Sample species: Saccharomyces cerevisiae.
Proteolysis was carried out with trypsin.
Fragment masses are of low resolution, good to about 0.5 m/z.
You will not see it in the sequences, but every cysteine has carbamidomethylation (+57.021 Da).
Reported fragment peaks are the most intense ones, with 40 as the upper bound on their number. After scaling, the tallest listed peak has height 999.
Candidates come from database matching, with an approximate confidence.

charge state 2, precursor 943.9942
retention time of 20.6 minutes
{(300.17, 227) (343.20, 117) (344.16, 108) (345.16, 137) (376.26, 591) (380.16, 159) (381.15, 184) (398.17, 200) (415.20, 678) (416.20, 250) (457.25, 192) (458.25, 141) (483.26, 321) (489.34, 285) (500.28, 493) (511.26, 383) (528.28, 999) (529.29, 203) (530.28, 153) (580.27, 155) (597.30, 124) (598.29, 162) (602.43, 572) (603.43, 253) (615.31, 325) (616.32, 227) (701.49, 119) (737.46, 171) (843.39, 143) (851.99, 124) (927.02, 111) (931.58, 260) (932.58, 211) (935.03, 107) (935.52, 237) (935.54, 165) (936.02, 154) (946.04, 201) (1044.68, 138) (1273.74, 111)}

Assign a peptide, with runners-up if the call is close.
ANNDISGGNIETVLLGTAK [confident]

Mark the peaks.
b3	300.17
y4	376.26
b4-17	398.17
b4	415.20
b4 isotope	416.20
y5	489.34
a5	500.28
b5-17	511.26
b5	528.28
b5 isotope	529.29
b6-18	597.30
b6-17	598.29
y6	602.43
y6 isotope	603.43
b6	615.31
y7	701.49
b9	843.39
y9	931.58
p-18(2+)	935.03
y10	1044.68

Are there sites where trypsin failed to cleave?
No, none.

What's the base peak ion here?
m/z 528.28 represents b5, namely the first 5 residues (ANNDI), charge 1+.